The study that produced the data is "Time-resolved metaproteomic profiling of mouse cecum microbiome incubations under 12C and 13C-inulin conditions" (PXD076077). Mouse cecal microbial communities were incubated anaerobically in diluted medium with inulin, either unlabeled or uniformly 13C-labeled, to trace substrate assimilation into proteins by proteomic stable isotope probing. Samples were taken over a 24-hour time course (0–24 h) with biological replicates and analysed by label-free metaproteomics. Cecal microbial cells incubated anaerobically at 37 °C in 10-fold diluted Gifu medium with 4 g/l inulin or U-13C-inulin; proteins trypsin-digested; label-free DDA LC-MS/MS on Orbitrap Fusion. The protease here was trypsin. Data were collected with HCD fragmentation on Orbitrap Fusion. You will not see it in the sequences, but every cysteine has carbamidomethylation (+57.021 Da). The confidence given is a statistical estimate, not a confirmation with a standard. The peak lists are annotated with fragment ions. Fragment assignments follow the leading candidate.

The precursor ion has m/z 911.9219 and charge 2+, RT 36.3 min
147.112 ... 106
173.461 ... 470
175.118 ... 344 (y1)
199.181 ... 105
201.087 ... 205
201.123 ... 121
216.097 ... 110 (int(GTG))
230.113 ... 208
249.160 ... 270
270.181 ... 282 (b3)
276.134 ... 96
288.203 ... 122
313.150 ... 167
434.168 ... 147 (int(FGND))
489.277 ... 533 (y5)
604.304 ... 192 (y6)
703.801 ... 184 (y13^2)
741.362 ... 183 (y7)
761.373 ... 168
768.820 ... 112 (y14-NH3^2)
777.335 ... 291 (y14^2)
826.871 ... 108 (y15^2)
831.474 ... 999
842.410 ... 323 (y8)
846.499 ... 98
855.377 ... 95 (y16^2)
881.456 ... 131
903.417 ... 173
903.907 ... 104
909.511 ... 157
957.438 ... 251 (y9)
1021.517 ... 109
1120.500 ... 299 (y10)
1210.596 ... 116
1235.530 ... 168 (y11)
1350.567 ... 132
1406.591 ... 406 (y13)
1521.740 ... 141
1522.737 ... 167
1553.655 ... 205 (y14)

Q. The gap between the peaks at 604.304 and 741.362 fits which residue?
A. The residue matching the gap of 137.058 is histidine (H), residue mass 137.059.

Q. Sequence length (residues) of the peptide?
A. 17 amino acid residues.

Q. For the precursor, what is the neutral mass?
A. That works out to 1821.829 Da: (m/z − 1.00728) × 2.

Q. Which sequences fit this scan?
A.
#1 LGVFGNDYDTHDGTGVR (confidence 99%)

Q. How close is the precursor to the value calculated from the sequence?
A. Using the theoretical m/z of 911.9214, one obtains an error of +0.6 ppm.